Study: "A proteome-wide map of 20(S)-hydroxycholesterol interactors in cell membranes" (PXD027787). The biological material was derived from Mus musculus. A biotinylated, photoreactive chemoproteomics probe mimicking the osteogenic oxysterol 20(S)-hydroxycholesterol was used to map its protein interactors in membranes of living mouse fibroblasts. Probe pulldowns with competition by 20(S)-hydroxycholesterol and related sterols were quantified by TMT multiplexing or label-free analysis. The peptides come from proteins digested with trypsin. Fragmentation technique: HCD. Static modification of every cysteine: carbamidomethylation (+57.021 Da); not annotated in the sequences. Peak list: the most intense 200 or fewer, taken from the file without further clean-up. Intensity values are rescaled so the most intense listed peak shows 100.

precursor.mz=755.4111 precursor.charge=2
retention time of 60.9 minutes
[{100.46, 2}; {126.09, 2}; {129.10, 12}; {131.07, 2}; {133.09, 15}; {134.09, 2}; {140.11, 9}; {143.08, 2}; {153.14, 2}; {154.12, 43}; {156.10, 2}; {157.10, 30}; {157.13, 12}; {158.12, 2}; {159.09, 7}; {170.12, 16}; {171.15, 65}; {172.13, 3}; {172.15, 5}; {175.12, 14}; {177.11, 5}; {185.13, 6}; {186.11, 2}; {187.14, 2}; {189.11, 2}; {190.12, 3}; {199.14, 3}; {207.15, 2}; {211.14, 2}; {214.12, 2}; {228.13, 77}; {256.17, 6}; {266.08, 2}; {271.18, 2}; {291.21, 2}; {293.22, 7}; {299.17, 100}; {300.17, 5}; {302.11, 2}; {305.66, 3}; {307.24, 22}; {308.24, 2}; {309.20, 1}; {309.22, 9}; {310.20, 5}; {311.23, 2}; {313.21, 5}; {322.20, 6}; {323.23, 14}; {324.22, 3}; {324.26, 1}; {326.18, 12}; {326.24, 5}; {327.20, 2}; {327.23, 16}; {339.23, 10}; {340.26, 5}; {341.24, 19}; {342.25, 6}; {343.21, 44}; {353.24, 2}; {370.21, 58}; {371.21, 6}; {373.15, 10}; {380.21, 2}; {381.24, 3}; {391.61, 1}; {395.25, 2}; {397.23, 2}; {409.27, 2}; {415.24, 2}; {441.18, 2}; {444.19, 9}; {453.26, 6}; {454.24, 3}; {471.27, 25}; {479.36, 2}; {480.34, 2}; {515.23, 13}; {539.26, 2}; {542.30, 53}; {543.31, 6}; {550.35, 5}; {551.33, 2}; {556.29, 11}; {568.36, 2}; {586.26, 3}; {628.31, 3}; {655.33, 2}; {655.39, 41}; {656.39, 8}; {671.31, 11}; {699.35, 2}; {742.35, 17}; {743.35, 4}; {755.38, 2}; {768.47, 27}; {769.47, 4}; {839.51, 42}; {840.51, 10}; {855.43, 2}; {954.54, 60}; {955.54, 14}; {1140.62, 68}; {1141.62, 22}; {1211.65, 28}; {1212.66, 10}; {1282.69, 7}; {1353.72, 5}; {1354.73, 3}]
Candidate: [Carbamyl]-LAAAWDALIAQPAR (probable)
Mods: carbamylation on the N-terminus
Elemental formula: C68H108N20O19
Mass error: -1.5 ppm
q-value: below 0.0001
Protein: ADP-dependent glucokinase (Adpgk, Q8VDL4)
Taxon: Mus musculus
Stretches of unproven order: P12-A13
Ion assignments:
299.17 → b3
228.13 → b2
1140.62 → y10
954.54 → y9
370.21 → b4
542.30 → y5
343.21 → y3
839.51 → y8
655.39 → y6
157.10 → b1
1211.65 → y11
768.47 → y7
471.27 → y4
1141.62 → y10 13C
742.35 → b7
175.12 → y1
955.54 → y9 13C
129.10 → a1
326.18 → y3-NH3
157.13 → AL-CO internal
556.29 → b5
671.31 → b6
1212.66 → y11 13C
840.51 → y8 13C
373.15 → AWD internal
444.19 → AAWD internal
656.39 → y6 13C
1282.69 → y12
159.09 → W immonium
453.26 → y4-H2O
185.13 → AL internal
543.31 → y5 13C
371.21 → b4 13C
1353.72 → y13
300.17 → b3 13C
769.47 → y7 13C
743.35 → b7 13C
454.24 → y4-NH3
1354.73 → y13 13C
855.43 → b8
271.18 → a3
214.12 → AAA internal
302.11 → WD internal
143.08 → AA internal